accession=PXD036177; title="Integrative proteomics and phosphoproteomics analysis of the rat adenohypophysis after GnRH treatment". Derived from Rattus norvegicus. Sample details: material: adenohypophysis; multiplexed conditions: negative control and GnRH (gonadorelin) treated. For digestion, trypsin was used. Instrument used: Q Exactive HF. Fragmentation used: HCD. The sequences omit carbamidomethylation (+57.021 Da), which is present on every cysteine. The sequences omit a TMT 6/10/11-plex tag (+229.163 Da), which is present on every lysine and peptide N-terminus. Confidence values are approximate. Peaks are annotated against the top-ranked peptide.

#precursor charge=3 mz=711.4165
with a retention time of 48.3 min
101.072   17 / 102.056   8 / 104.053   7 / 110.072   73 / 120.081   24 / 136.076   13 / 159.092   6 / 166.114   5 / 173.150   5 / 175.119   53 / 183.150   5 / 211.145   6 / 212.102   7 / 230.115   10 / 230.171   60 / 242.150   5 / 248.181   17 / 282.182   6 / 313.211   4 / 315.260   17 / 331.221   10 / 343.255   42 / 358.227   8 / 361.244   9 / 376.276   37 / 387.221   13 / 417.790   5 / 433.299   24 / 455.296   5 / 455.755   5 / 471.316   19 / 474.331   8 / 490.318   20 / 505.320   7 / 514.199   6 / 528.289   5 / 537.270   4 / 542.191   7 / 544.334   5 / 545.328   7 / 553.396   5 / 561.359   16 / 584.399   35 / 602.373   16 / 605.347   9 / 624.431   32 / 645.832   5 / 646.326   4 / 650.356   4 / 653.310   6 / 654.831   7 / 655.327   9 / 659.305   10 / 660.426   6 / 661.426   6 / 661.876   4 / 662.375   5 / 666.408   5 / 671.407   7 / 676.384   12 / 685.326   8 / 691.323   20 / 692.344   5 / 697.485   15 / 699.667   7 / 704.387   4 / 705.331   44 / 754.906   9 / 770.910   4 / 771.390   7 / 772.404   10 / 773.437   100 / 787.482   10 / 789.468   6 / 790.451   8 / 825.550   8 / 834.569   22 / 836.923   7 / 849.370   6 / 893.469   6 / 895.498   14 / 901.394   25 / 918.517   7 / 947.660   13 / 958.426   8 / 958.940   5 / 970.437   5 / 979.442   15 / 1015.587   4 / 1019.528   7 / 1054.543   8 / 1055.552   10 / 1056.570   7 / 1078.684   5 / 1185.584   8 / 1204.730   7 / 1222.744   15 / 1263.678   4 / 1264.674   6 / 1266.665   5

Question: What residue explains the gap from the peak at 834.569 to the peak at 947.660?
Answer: A gap of 113.091 fits leucine or isoleucine (L/I), residue mass 113.084.

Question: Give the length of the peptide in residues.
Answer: 16 residues.

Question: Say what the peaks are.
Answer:
Imm-M: 104.053
Imm-H: 110.072
tag ion: 230.171
PIA internal: 282.182
a1: 315.260
b1: 343.255
y1: 376.276
y5(2+): 387.221
y6(2+): 455.755
y2: 490.318
b3: 553.396
y3: 605.347
b4: 624.431
b11-18(2+): 671.407
y4: 676.384
y12(2+): 754.906
y5: 773.437
b6: 834.569
y6-17: 893.469
y15(2+): 895.498
b7: 947.660
y8: 1054.543
y8 13C: 1055.552
b8: 1078.684
y9: 1185.584
b10-18: 1204.730
b10: 1222.744

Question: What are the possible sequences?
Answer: LPIAPLIMGSHPADNK
Match confidence: confident
Likely also present: QLLLQTQLMDQLQHEEVQGK (4+), giving y2 433.299, b2 471.316, y3 561.359, b3 584.399, y4 660.426, b4 697.485, y5 789.468, y6 918.517